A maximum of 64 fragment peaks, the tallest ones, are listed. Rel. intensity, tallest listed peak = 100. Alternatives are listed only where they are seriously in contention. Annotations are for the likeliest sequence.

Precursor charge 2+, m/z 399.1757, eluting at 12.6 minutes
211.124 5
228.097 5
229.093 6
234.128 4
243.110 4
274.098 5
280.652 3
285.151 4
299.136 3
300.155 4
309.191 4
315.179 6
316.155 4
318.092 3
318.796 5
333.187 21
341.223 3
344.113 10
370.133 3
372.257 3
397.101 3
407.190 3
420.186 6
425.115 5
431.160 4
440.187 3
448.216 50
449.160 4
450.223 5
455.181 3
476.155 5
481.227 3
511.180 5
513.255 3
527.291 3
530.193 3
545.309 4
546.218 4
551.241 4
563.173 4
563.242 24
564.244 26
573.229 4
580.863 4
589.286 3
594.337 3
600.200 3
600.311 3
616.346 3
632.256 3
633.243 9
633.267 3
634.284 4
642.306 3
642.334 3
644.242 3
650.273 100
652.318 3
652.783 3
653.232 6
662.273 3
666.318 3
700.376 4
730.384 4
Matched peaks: y3 at 333.19, y4 at 448.22, y5 at 563.24, y6 at 650.27, y3-H2O at 315.18, y5-NH3 at 546.22, y6-H2O at 632.26, y6-NH3 at 633.24, SDD internal at 318.09
Call: FSDDASR
Estimated probability: 0.98
Formula: C32H48N10O14; Mass error: +2.1 ppm; Intensity explained: 48%; Bonds covered: 4 of 6; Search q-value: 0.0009; Protein: DUF2490 domain-containing protein (CCNA_01347, A0A0H3C723); Location: 70-76; Stretches of unproven order: A5-R7

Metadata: organism=Caulobacter vibrioides NA1000. Experimental condition: strain: NA1000; material: whole cells. The protease here was trypsin. Note that the instrument was timsTOF Pro.